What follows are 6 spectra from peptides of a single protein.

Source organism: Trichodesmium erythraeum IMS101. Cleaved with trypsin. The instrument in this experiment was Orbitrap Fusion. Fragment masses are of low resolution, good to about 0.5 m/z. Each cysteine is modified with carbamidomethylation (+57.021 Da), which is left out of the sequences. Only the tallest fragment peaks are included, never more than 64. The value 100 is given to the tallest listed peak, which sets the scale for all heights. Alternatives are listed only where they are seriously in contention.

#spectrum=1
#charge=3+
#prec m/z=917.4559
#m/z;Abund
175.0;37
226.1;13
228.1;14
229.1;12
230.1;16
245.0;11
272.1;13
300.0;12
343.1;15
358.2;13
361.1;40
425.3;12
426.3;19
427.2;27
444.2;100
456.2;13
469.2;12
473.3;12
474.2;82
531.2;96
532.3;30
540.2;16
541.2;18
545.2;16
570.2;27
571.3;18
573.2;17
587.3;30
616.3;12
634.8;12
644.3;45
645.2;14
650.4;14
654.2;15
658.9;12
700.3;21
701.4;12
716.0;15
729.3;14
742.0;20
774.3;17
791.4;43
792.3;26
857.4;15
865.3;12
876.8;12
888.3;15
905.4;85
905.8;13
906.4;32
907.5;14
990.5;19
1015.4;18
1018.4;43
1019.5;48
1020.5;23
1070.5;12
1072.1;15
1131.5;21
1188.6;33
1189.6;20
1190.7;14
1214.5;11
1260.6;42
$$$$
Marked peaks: {"y1": 175.0, "b2": 230.1, "b3-H2O": 343.1, "b3": 361.1, "y4": 444.2, "b4-H2O": 456.2, "b4": 474.2, "y5": 531.2, "y5 M+1": 532.3, "b5-NH3": 570.2, "b5": 587.3, "b13++": 616.3, "y6": 644.3, "y6 M+1": 645.2, "b6": 700.3, "b6 M+1": 701.4, "y7": 791.4, "y7 M+1": 792.3, "y8": 905.4, "y20++": 990.5, "y9": 1018.4, "y10": 1131.5, "y11": 1188.6, "y11 M+1": 1189.6, "b13-NH3": 1214.5}
Call: NDMLILASSGTGAMEAGIINFLSPGDR
Estimated confidence: 99%

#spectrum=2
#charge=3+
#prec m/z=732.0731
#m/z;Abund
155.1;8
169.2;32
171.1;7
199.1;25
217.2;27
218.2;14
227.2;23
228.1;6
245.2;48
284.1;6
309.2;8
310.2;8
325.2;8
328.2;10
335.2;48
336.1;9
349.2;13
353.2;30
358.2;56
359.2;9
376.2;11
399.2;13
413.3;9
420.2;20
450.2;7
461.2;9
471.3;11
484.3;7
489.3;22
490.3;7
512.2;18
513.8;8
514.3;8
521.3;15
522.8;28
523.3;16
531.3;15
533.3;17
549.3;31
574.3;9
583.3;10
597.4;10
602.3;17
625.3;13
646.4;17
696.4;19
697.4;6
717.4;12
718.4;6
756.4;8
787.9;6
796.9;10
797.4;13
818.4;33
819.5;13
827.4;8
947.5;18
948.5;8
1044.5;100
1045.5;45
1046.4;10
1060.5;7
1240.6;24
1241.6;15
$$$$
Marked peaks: {"a2": 217.2, "b2-H2O": 227.2, "b2": 245.2, "y3": 349.2, "b3": 358.2, "b3 M+1": 359.2, "y4": 420.2, "a4": 461.2, "b4-H2O": 471.3, "b4": 489.3, "b4 M+1": 490.3, "y10-H2O++": 513.8, "y10++": 522.8, "y5": 533.3, "a5": 574.3, "b5": 602.3, "y6": 646.4, "y7": 717.4, "y7 M+1": 718.4, "b7": 756.4, "y16-H2O++": 787.9, "y16++": 797.4, "y8": 818.4, "y8 M+1": 819.5, "y9": 947.5, "y9 M+1": 948.5, "y10": 1044.5, "y10 M+1": 1045.5, "y12": 1240.6, "y12 M+1": 1241.6}
Call: LMLMIPGPTPVPETALLAMAK
Estimated confidence: 99%

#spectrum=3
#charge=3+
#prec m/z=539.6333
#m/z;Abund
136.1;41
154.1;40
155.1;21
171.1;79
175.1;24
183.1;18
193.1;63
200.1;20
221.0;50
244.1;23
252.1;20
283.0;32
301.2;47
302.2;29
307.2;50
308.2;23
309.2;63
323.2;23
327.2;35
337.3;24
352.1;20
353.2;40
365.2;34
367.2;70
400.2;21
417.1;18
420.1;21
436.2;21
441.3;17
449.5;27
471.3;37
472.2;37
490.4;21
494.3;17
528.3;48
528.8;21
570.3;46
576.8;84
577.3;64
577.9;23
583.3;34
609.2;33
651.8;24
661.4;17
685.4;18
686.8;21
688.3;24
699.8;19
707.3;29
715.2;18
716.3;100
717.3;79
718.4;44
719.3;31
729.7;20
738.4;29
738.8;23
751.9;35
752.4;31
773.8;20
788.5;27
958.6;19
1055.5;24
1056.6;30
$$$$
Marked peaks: {"imm(Y)": 136.1, "a2": 193.1, "b2": 221.0, "y2": 244.1, "y3": 301.2, "b3": 352.1, "y4": 400.2, "y5": 471.3, "y11++": 528.3, "y6": 570.3, "y12++": 576.8, "b12++": 609.2, "b7": 716.3, "y8": 788.5, "y10": 958.6, "y11": 1055.5}
Call: GYMIPPGLAFVAVGPK
Estimated confidence: 99%

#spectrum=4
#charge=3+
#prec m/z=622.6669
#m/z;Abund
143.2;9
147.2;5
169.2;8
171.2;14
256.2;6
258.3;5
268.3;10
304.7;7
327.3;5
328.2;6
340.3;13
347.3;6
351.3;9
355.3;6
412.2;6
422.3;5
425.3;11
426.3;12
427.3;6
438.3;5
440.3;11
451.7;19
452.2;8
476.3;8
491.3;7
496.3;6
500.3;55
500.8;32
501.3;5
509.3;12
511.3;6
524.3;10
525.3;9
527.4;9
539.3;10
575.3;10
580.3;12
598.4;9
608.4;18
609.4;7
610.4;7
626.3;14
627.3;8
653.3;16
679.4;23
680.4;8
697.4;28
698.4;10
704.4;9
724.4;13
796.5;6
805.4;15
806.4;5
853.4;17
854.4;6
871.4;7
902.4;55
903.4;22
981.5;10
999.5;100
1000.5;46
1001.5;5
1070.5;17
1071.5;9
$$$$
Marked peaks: {"a2": 143.2, "y1": 147.2, "b2": 171.2, "y3": 347.3, "b4": 355.3, "b10-H2O++": 425.3, "b5": 426.3, "y8++": 451.7, "y4": 476.3, "y9-H2O++": 491.3, "y9++": 500.3, "y5": 575.3, "a7": 598.4, "b7-H2O": 608.4, "b7-H2O M+1": 609.4, "b7": 626.3, "b8-H2O": 679.4, "b8-H2O M+1": 680.4, "b8": 697.4, "b8 M+1": 698.4, "y6": 704.4, "b9": 796.5, "y7": 805.4, "y7 M+1": 806.4, "y8": 902.4, "y8 M+1": 903.4, "y9-H2O": 981.5, "y9": 999.5, "y9 M+1": 1000.5, "y10": 1070.5, "y10 M+1": 1071.5}
Call: VASPAVTAVAPPTEVEAEK
Estimated confidence: 99%

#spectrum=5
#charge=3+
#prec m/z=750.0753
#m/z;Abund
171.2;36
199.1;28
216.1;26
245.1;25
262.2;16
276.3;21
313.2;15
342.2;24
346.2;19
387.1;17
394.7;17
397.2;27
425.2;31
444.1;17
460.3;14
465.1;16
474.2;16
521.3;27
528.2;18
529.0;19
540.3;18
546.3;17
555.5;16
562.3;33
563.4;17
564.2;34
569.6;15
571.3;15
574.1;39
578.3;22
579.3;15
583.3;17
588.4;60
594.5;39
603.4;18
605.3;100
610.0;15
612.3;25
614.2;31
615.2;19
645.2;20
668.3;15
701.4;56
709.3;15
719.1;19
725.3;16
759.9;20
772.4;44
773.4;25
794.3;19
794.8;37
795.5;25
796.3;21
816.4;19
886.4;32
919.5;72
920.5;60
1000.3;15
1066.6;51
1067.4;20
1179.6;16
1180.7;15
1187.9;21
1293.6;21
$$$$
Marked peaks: {"b2": 216.1, "b4-NH3": 397.2, "y4": 460.3, "y5-NH3": 571.3, "y5": 588.4, "b6-NH3": 645.2, "y6": 701.4, "y7": 772.4, "y7 M+1": 773.4, "y14++": 794.3, "y8": 919.5, "y9": 1066.6, "y9 M+1": 1067.4, "y10": 1179.6, "y10 M+1": 1180.7, "y11": 1293.6}
Call: NTTPFTPPVNLFFALQATLR
Estimated confidence: 99%

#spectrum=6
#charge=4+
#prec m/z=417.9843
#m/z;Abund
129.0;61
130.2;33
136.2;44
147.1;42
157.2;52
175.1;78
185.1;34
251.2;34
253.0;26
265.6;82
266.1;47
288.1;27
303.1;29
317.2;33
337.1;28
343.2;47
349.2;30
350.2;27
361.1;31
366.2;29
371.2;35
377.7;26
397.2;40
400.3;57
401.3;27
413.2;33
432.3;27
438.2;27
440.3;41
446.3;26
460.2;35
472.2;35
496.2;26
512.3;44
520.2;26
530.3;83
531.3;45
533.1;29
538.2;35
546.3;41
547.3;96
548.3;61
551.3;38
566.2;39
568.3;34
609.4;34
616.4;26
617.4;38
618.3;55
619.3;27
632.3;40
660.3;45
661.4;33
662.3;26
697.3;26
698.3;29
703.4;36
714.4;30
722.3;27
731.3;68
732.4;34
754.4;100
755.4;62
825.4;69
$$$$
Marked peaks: {"y1": 147.1, "y6++": 349.2, "b6++": 366.2, "y7++": 377.7, "y3": 397.2, "y8++": 413.2, "b3": 432.3, "y10-H2O++": 496.2, "y4": 512.3, "b4": 547.3, "b5": 660.3, "y6": 697.3, "b6-NH3": 714.4, "b6": 731.3, "b6 M+1": 732.4, "y7": 754.4, "y7 M+1": 755.4, "y8": 825.4}
Call: KRFDIALAGGQDHLK
Estimated confidence: 99%

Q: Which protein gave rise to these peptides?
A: Serine--glyoxylate transaminase (Tery_3167, Q10ZM9).

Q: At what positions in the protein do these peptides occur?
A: LMLMIPGPTPVPETALLAMAK (5-25), NDMLILASSGTGAMEAGIINFLSPGDR (54-80), GYMIPPGLAFVAVGPK (195-210), NTTPFTPPVNLFFALQATLR (237-256), VASPAVTAVAPPTEVEAEK (294-312), KRFDIALAGGQDHLK (319-333).

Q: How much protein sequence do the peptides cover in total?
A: 118 of 385 residues; coverage 31%.